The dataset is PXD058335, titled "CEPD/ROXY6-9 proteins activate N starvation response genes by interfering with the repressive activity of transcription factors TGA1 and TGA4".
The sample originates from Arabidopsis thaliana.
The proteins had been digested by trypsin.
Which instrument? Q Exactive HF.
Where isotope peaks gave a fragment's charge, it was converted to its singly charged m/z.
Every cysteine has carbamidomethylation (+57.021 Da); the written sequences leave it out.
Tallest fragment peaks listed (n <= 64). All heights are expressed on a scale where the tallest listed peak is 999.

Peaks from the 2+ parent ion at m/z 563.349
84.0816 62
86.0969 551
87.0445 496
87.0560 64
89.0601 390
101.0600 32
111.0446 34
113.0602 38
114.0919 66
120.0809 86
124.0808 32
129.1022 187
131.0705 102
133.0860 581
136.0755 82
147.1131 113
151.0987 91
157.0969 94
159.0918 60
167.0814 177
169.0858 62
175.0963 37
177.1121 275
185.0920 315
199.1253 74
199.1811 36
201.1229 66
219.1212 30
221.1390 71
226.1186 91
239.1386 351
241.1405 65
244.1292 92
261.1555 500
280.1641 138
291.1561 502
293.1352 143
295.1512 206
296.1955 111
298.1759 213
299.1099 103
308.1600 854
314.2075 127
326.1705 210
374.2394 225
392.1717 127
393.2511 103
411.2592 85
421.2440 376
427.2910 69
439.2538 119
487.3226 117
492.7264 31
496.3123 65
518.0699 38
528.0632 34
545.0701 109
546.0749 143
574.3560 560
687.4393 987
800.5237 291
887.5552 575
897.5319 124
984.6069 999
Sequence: [Formyl]-IPSILSLINK - fairly confident, 85%
Calculated mass: 1124.6805 Da
Matched intensity: 65%
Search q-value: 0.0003
Residues the ladder does not order: none
Fragment annotation:
84.0816 62 imm(K-NH3)
86.0969 551 imm(L/I)
87.0445 496 unknown
87.0560 64 imm(N)
89.0601 390 unknown
101.0600 32 unknown
111.0446 34 unknown
113.0602 38 unknown
114.0919 66 a1+
120.0809 86 unknown
124.0808 32 unknown
129.1022 187 y1-H2O+
131.0705 102 unknown
133.0860 581 unknown
136.0755 82 unknown
147.1131 113 y1+
151.0987 91 unknown
157.0969 94 internal PS-CO
159.0918 60 unknown
167.0814 177 internal PS-H2O
169.0858 62 unknown
175.0963 37 unknown
177.1121 275 unknown
185.0920 315 internal PS
199.1253 74 unknown
199.1811 36 unknown
201.1229 66 internal SI
219.1212 30 unknown
221.1390 71 unknown
226.1186 91 unknown
239.1386 351 b2+
241.1405 65 unknown
244.1292 92 y2-NH3+
261.1555 500 y2+
280.1641 138 unknown
291.1561 502 unknown
293.1352 143 unknown
295.1512 206 unknown
296.1955 111 internal SIL-H2O
298.1759 213 a3+
299.1099 103 unknown
308.1600 854 b3-H2O+
314.2075 127 internal SIL
326.1705 210 b3+
374.2394 225 y3+
392.1717 127 unknown
393.2511 103 unknown
411.2592 85 a4+
421.2440 376 b4-H2O+
427.2910 69 internal ILSL
439.2538 119 b4+
487.3226 117 y4+
492.7264 31 unknown
496.3123 65 unknown
518.0699 38 unknown
528.0632 34 unknown
545.0701 109 unknown
546.0749 143 unknown
574.3560 560 y5+
687.4393 987 y6+
800.5237 291 y7+
887.5552 575 y8+
897.5319 124 unknown
984.6069 999 y9+